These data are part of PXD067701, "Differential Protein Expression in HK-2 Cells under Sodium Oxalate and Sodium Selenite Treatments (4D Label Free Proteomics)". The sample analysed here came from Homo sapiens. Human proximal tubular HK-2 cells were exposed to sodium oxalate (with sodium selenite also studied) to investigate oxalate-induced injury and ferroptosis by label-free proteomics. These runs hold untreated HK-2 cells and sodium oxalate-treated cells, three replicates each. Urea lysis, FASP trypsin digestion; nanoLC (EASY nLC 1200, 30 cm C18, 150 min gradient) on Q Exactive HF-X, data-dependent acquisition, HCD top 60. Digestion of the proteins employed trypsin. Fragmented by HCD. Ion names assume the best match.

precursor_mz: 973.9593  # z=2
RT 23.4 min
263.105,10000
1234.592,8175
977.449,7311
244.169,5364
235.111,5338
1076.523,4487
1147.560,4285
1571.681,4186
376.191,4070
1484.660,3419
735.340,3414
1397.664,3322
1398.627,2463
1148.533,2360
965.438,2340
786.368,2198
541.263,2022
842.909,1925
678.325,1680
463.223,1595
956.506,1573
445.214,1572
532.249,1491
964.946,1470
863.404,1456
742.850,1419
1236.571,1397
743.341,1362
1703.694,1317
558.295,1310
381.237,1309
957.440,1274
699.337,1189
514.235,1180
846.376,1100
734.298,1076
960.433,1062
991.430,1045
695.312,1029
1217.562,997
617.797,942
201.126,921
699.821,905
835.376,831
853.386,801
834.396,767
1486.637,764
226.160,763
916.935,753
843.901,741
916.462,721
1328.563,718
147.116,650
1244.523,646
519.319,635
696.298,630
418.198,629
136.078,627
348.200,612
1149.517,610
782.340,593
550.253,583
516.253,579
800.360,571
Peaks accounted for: 136.078 -> imm(Y); 147.116 -> y1; 201.126 -> LS internal; 226.160 -> y2-H2O; 235.111 -> a2; 244.169 -> y2; 263.105 -> b2; 348.200 -> a3; 376.191 -> b3; 381.237 -> y3; 445.214 -> b4-H2O; 463.223 -> b4; 532.249 -> b5-H2O; 541.263 -> y4; 550.253 -> b5; 617.797 -> y11++; 678.325 -> y5; 695.312 -> b6-H2O; 699.337 -> y12++; 735.340 -> y6; 742.850 -> y13++; 782.340 -> b7-H2O; 786.368 -> y14++; 800.360 -> b7; 834.396 -> y15-NH3++; 842.909 -> y15++; 846.376 -> y7-NH3; 853.386 -> b8-H2O; 863.404 -> y7; 960.433 -> y8-NH3; 964.946 -> precursor-H2O++; 965.438 -> precursor-NH3++; 977.449 -> y8; 1076.523 -> y9; 1147.560 -> y10; 1217.562 -> y11-NH3; 1234.592 -> y11; 1397.664 -> y12
Candidates:
1. DFLSSYSAVNQGHC(+57.02)HPK: high
Molecular formula: C84H123N25O27S | Monoisotopic mass: 1945.8741 Da | Mass error: +15.4 ppm | Backbone bonds with an ion: 15 of 16 | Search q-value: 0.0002 | Protein: Ornithine aminotransferase, mitochondrial (OAT, P04181) | Location: 80-96 | Taxon: Homo sapiens | Specificity: one end was not made by the enzyme | Order not shown by the fragments: D1-F2